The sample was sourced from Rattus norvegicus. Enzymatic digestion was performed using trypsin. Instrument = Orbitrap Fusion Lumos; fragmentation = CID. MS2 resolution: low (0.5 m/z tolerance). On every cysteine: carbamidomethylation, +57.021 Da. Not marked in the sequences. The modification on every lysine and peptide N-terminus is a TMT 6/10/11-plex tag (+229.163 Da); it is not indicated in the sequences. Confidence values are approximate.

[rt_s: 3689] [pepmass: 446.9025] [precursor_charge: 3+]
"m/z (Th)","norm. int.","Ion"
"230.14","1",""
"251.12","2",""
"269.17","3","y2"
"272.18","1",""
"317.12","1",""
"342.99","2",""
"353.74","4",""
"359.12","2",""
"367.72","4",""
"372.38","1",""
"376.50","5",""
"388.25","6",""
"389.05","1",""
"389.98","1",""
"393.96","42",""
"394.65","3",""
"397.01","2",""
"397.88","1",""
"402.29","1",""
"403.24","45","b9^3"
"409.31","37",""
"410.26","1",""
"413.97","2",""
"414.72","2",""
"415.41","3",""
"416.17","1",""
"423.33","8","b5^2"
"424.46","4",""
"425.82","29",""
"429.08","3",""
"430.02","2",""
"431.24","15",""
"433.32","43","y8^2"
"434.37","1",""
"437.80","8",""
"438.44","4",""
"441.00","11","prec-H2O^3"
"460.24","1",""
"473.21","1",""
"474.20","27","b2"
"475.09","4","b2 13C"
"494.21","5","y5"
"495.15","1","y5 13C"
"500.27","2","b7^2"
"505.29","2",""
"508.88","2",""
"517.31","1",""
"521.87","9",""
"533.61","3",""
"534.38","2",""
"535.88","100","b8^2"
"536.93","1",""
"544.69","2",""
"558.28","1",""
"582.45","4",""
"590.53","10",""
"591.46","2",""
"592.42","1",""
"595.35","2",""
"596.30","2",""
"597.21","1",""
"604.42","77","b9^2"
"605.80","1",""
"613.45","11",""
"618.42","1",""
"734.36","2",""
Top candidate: EDSQRPGAHL, 0.99
PTMs: only the fixed ones
Calculated mass: 1337.6891 Da
Error: -2.5 ppm
Explained intensity: 56%
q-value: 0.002
Peptide ends: one end was not made by the enzyme